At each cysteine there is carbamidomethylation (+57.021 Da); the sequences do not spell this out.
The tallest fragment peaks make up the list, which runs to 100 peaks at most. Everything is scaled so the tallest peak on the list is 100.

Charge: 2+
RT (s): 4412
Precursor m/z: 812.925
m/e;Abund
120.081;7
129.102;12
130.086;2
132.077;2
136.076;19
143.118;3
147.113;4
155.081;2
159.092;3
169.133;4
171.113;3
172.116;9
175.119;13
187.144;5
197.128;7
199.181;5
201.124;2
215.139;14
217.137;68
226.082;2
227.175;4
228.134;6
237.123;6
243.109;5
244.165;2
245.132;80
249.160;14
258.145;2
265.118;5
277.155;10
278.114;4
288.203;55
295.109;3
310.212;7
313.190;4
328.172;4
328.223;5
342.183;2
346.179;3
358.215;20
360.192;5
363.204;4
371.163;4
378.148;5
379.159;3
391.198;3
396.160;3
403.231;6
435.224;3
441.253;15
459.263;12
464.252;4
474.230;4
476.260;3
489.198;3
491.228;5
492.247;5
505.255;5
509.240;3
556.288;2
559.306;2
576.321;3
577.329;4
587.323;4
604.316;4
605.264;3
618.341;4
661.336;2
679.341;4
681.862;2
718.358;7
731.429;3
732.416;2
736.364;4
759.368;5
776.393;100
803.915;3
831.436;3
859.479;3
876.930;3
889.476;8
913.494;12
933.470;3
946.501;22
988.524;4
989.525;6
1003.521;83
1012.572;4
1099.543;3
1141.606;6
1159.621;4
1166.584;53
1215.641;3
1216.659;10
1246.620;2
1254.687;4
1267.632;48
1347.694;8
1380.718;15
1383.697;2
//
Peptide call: MLLTYGGIPFEDIR
Certainty: firm
Could also be: none
Mods: none
Formula: C75H117N17O21S
Theoretical neutral mass: 1623.8331 Da
Bonds covered: 10 of 13
Protein: glutathione transferase (PSYICH_LOCUS2885, A0A9P0CJN4)
Precursor neutral mass: 1623.835 Da
Order taken from the database: M1-L2, F10-E11
Fragment matches: 175.119 (y1), 288.203 (y2), 403.231 (y3), 776.393 (y6), 889.476 (y7), 1003.521 (y9), 1166.584 (y10), 1267.632 (y11), 1380.718 (y12), 245.132 (b2), 358.215 (b3), 459.263 (b4), 736.364 (b7), 946.501 (b9), 759.368 (y6-NH3), 681.862 (y12-H2O++), 441.253 (b4-H2O), 604.316 (b5-H2O), 661.336 (b6-H2O), 718.358 (b7-H2O), 831.436 (b8-H2O), 217.137 (a2), 803.915 (prec-H2O++), 143.118 (int GI-CO), 171.113 (int GI), 187.144 (int LT-CO), 197.128 (int LT-H2O), 199.181 (int LL-CO), 215.139 (int LT), 227.175 (int LL), 228.134 (int GGI), 237.123 (int TY-CO), 265.118 (int TY), 278.114 (int YGG), 310.212 (int LLT-H2O), 328.223 (int LLT), 379.159 (int TYGG), 391.198 (int YGGI), 435.224 (int LTYG), 489.198 (int PFED), 120.081 (imm F), 136.076 (imm Y)

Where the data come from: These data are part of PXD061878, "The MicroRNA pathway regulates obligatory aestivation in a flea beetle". Organism(s): Psylliodes chrysocephalus. Digested with trypsin. Note that the data were acquired on Q Exactive with HCD fragmentation.